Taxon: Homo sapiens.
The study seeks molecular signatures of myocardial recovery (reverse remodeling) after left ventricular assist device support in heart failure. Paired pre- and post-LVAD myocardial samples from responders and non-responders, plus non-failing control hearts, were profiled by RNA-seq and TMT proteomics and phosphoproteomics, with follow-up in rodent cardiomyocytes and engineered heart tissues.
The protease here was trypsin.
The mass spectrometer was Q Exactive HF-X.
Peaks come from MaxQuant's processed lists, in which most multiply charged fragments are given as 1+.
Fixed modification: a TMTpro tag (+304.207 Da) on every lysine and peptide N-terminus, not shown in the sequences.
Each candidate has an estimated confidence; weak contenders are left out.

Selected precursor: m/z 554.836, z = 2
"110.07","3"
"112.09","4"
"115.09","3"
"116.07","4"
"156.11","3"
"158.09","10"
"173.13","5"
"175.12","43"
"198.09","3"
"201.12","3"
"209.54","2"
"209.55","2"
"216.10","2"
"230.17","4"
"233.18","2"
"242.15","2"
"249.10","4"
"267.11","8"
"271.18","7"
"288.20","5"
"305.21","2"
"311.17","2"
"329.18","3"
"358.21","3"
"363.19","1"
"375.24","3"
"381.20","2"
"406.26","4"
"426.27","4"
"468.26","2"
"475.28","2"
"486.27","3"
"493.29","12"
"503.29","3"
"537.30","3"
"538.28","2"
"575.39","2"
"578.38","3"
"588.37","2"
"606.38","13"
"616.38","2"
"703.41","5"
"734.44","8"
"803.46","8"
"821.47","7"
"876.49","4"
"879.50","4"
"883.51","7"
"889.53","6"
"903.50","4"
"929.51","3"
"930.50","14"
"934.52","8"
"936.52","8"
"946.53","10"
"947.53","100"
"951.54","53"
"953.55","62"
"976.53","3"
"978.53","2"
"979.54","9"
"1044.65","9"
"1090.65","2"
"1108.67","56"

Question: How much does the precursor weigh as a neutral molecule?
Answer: (m/z − 1.00728) × 2 = 1107.657 Da.

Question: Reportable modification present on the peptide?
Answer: None to report.

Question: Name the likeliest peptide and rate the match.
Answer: TSIQSLR, fairly confident; alternatively TSLQSIR, doubtful
The sequence fits with Ile and with Leu.

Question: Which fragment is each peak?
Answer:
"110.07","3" unassigned
"112.09","4" Imm-R-NH3
"115.09","3" unassigned
"116.07","4" unassigned
"156.11","3" unassigned
"158.09","10" y1-NH3
"173.13","5" unassigned
"175.12","43" y1
"198.09","3" unassigned
"201.12","3" unassigned
"209.54","2" unassigned
"209.55","2" unassigned
"216.10","2" unassigned
"230.17","4" unassigned
"233.18","2" unassigned
"242.15","2" unassigned
"249.10","4" unassigned
"267.11","8" unassigned
"271.18","7" y2-NH3
"288.20","5" y2
"305.21","2" intact tag
"311.17","2" int(SIQ-H2O)
"329.18","3" int(SIQ)
"358.21","3" y3-NH3
"363.19","1" unassigned
"375.24","3" y3
"381.20","2" unassigned
"406.26","4" b1
"426.27","4" unassigned
"468.26","2" unassigned
"475.28","2" b2-H2O
"486.27","3" y4-NH3
"493.29","12" b2
"503.29","3" y4
"537.30","3" unassigned
"538.28","2" unassigned
"575.39","2" unassigned
"578.38","3" a3
"588.37","2" b3-H2O
"606.38","13" b3
"616.38","2" y5
"703.41","5" y6
"734.44","8" b4
"803.46","8" b5-H2O
"821.47","7" b5
"876.49","4" unassigned
"879.50","4" unassigned
"883.51","7" unassigned
"889.53","6" unassigned
"903.50","4" unassigned
"929.51","3" unassigned
"930.50","14" unassigned
"934.52","8" unassigned
"936.52","8" unassigned
"946.53","10" unassigned
"947.53","100" unassigned
"951.54","53" unassigned
"953.55","62" unassigned
"976.53","3" unassigned
"978.53","2" unassigned
"979.54","9" unassigned
"1044.65","9" unassigned
"1090.65","2" unassigned
"1108.67","56" precursor

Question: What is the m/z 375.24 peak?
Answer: At m/z 375.24 the ion is y3, which denotes the last 3 residues (SLR), charge 1+.

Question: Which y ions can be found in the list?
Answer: y1, y2, y3, y4, y5 and y6.